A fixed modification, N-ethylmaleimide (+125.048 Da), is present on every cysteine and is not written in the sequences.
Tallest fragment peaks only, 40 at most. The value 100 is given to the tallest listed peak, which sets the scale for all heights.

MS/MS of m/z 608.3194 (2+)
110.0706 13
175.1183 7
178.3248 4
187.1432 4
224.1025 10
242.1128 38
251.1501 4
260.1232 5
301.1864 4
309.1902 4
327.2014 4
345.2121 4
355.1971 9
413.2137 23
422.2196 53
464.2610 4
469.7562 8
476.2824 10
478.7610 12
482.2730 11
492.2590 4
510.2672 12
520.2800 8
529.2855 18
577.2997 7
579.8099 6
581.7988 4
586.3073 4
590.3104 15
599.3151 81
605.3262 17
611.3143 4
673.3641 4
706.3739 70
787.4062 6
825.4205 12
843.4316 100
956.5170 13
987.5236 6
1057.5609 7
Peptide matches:
1) GTTIHTETISR, probability 0.99
Modifications: none; Chemical formula: C50H86N16O19; Theoretical neutral mass: 1214.6255 Da; Specificity: one end was not made by the enzyme; Residues the ladder does not order: T8-S10
Marked peaks: 175.1183 y1, 476.2824 y4, 605.3262 y5, 706.3739 y6, 843.4316 y7, 422.2196 y7++, 956.5170 y8, 478.7610 y8++, 1057.5609 y9, 529.2855 y9++, 579.8099 y10++, 260.1232 b3, 510.2672 b5, 611.3143 b6, 825.4205 y7-H2O, 413.2137 y7-H2O++, 469.7562 y8-H2O++, 520.2800 y9-H2O++, 242.1128 b3-H2O, 355.1971 b4-H2O, 492.2590 b5-H2O, 482.2730 a5, 599.3151 p-H2O++, 251.1501 internal IH, 110.0706 immonium H

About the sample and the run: Organisms in this study: Yarrowia lipolytica and Rhodotorula toruloides. Sample conditions: strain: IFO0880; material: cells; method: label-free data-dependent acquisition, Orbitrap Fusion Lumos. Protease: trypsin. Fragmentation mode: HCD.